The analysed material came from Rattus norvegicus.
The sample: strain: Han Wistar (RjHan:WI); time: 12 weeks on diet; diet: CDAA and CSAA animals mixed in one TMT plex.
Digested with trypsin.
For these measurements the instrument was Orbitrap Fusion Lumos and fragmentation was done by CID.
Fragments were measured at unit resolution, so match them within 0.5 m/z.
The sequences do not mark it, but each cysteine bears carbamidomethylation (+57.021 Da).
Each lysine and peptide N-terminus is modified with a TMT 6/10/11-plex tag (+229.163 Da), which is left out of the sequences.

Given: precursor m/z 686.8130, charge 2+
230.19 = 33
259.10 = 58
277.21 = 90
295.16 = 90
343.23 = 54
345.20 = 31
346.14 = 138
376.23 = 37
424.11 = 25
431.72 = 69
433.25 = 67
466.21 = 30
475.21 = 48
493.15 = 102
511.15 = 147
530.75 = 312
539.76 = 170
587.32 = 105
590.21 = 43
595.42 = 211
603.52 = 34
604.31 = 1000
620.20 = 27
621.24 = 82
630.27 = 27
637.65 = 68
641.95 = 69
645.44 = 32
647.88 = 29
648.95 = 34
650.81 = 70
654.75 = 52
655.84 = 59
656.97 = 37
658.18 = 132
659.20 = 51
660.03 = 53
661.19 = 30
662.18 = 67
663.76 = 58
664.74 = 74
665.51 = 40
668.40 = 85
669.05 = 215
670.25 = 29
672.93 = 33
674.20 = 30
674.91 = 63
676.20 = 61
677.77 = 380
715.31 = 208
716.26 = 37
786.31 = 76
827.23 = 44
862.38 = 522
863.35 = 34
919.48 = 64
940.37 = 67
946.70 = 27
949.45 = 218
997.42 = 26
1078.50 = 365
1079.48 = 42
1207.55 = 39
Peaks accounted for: 295.16 y2, 345.20 b1, 424.11 y3, 493.15 y4-18, 511.15 y4, 587.32 b4, 658.18 y5, 659.20 y5 13C, 677.77 parent-18^2, 715.31 b5, 716.26 b5 13C, 786.31 y6, 862.38 b6, 863.35 b6 13C, 949.45 b7, 1078.50 b8, 1079.48 b8 13C, 1207.55 b9
ID: DGGQQFSEEF
Estimated confidence: 0.99
Mods: only the fixed ones
Elemental formula: C57[13C]4H86N13[15N]O22
Calculated mass: 1371.6146 Da
Intensity explained: 39%
Bond coverage: 7 of 9
Observed mass: 1371.611 Da
Residues the ladder does not order: G2-Q4